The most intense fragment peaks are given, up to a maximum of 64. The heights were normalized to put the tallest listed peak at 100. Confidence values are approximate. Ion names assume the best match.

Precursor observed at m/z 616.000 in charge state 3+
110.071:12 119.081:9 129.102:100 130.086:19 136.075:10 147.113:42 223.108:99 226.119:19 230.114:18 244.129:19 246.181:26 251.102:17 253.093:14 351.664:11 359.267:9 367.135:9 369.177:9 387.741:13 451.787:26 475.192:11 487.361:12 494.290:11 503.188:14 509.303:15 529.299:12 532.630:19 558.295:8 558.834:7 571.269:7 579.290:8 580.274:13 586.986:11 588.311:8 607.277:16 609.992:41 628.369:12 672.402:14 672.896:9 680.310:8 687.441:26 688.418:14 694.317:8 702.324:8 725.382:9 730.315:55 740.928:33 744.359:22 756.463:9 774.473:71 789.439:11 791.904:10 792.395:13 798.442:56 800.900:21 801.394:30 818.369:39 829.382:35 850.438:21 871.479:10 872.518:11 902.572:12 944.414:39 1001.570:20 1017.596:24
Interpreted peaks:
- y1-H2O, 129.102
- a2, 223.108
- y7, 774.473
- y14 2+, 798.442
- b6, 730.315
- y1, 147.113
- prec-H2O 3+, 609.992
- b8, 944.414
- b7, 829.382
- y13 2+, 740.928
- a7, 801.394
- y8 2+, 451.787
- y2, 246.181
- y6, 687.441
- y9, 1017.596
- b13 2+, 744.359
- b14 2+, 800.900
- b15 2+, 850.438
- y1-NH3, 130.086
- y14 3+, 532.630
- DK internal, 244.129
- b2, 251.102
- b11-NH3 2+, 607.277
- y9 2+, 509.303
- b4, 503.188
- y12 2+, 672.402
- DH internal, 253.093
- b10 2+, 580.274
- y7 2+, 387.741
- b14-NH3 2+, 792.395
- y8, 902.572
- imm. H, 110.071
- y4, 487.361
- a4, 475.192
- y15 3+, 586.986
- y14-H2O 2+, 789.439
- y13 3+, 494.290
- b14-H2O 2+, 791.904
- imm. Y, 136.075
- y3, 359.267
- DHN internal, 367.135
- y7-H2O, 756.463
- b12 2+, 680.310
- a6, 702.324
- y10 2+, 558.834
- b10-H2O 2+, 571.269
Candidates, best first: {"SYDHNLVDKSAEKIVK": 0.99}
Modifications: none; Formula: C81H132N22O27; Share of listed intensity explained: 83%; Residues whose order the peaks leave open: N5-L6, A11-E12

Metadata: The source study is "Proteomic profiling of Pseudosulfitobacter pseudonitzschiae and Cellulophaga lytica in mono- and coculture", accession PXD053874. Species in the dataset: Cellulophaga lytica and Pseudosulfitobacter pseudonitzschiae. Experimental condition: material: cells from agar colonies; medium: RMAR agar (1.2% agar). For digestion, trypsin was used. Acquisition details: instrument Orbitrap Exploris 480, fragmentation HCD.